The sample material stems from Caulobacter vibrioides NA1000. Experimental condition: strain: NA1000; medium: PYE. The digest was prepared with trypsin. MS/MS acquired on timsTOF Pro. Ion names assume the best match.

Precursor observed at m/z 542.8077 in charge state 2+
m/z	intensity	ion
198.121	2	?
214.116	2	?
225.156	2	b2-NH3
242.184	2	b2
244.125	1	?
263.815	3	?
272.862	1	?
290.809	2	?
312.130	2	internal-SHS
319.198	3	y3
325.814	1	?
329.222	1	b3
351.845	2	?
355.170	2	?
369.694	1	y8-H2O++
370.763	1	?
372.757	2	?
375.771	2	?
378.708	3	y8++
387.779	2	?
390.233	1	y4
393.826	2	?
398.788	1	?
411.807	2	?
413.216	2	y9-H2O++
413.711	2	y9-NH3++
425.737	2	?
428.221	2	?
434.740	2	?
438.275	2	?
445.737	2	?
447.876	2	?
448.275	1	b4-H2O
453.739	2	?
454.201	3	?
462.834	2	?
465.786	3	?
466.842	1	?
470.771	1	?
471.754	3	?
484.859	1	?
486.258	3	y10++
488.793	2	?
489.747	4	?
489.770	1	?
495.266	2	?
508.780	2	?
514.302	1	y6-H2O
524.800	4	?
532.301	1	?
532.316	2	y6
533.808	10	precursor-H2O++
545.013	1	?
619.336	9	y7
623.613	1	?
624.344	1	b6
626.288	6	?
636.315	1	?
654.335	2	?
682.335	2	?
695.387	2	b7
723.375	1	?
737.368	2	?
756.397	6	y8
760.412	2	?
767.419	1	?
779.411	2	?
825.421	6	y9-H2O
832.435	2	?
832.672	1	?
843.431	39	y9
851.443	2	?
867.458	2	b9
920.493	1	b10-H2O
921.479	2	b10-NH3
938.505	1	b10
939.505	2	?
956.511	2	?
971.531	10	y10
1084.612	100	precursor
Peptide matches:
* LKSHSAAATAK, probability 0.99
Elemental formula: C46H81N15O15; Calculated monoisotopic mass: 1083.6037 Da; Bonds covered: 10 of 10; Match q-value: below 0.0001; Source protein: Ribosome hibernation promoting factor (hpf, A0A0H3CE34); Observed mass: 1083.601 Da; Stretches of unproven order: none